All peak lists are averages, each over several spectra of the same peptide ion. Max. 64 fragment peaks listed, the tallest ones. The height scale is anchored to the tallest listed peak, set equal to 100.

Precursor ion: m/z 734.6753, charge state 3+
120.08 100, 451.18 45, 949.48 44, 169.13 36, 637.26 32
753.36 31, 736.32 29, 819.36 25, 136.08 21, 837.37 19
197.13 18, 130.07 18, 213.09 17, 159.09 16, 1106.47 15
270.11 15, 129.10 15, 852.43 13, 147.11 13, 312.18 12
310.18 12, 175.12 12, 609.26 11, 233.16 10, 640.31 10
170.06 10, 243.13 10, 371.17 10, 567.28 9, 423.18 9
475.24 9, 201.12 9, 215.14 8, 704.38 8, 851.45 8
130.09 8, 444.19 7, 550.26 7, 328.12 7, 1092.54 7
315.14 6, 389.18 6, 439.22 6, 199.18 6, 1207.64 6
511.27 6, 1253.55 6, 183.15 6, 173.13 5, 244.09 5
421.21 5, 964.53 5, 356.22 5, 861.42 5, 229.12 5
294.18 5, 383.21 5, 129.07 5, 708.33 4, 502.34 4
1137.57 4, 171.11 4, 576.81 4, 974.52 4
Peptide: C[+39.9949]AVHWVTPDGFPVWQEYK
Estimated confidence: 0.99
Modified residues: cyclised carbamidomethylation on C1
Calculated mass: 2201.0040 Da
Stretches of unproven order: C1-H4, P8-G10
Identified fragments:
120.08 imm. F
129.10 y1-H2O
130.09 y1-NH3
136.08 imm. Y
147.11 y1
159.09 imm. W
169.13 int PV-CO
171.11 int AV
173.13 int VT-CO
197.13 int PV
201.12 int VT
213.09 int PD
270.11 int PDG
310.18 y2
315.14 int WQ
383.21 int PVW
421.21 y3-H2O
423.18 a4
439.22 y3
444.19 int WQE
451.18 b4
475.24 y7++
511.27 int PVWQ
550.26 y4-NH3
567.28 y4
609.26 a5
637.26 b5
640.31 int PVWQE
708.33 a6
736.32 b6
753.36 y5
819.36 b7-H2O
837.37 b7
852.43 y6
949.48 y7
1106.47 b10
1253.55 b11

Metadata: The sample analysed here came from Escherichia coli. Spectra were acquired by HCD fragmentation.